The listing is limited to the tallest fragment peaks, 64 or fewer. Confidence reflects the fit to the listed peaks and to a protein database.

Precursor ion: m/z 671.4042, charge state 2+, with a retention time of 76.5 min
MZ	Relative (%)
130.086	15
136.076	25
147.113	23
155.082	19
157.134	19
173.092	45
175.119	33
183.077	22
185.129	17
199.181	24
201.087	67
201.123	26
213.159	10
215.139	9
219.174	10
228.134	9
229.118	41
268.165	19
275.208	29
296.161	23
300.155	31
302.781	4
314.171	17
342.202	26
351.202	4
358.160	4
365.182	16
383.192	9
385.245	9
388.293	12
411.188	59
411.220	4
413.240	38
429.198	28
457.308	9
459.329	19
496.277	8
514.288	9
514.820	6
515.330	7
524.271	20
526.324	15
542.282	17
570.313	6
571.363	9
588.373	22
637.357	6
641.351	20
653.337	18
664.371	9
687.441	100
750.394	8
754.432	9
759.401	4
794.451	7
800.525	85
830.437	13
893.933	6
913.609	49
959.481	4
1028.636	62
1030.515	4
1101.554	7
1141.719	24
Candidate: EALDLIVEAIKK
Chance of being right: 99%
Runners-up: none
Calculated monoisotopic mass: 1340.7915 Da
Error: +1.7 ppm
Matched intensity: 75%
Explained peaks:
130.086	y1-17
147.113	y1
157.134	internal AL-28
173.092	a2
183.077	b2-18
185.129	internal AL
201.087	b2
201.123	internal LD-28
213.159	internal IV
229.118	internal LD
275.208	y2
296.161	b3-18
300.155	internal ALD
314.171	b3
342.202	internal LDL
388.293	y3
411.188	b4-18
413.240	internal ALDL
429.198	b4
457.308	y8^2
459.329	y4
514.288	a5
514.820	y9^2
524.271	b5-18
542.282	b5
571.363	y10^2
588.373	y5
637.357	b6-18
687.441	y6
754.432	b7
800.525	y7
913.609	y8
1028.636	y9
1141.719	y10
Another precursor seems to contribute: EELVPAVTAAAEAEDVAVAR (3+), giving y1 175.119, y5 515.330, y7 759.401, y8 830.437, y9 959.481, y10 1030.515, y11 1101.554

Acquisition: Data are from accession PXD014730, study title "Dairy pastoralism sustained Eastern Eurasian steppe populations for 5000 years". Digestion: trypsin. What were the spectra measured on? Q Exactive.